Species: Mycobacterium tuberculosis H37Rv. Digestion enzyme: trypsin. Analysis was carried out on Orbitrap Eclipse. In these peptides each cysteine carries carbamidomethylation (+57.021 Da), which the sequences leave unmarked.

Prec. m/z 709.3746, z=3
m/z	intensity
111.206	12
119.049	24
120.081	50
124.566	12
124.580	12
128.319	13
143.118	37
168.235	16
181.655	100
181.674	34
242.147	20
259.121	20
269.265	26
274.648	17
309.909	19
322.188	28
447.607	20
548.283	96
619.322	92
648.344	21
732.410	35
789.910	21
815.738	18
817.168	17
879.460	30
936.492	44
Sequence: AVAGPFNLFATTGFLAPEFR
Probability correct: 90%
Other contenders: none
Theoretical neutral mass: 2125.0997 Da | Precursor mass error: +1.1 ppm | Intensity explained: 54% | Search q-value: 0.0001 | Protein match: Uncharacterized protein Rv2237 (Rv2237, P9WLH1) | Measured neutral mass: 2125.102 Da
Labelled peaks: {"y2": 322.19, "y4": 548.28, "y4^2+": 274.65, "y5": 619.32, "y6": 732.41, "y7": 879.46, "y8": 936.49, "b3": 242.15, "a2": 143.12, "immonium F": 120.08}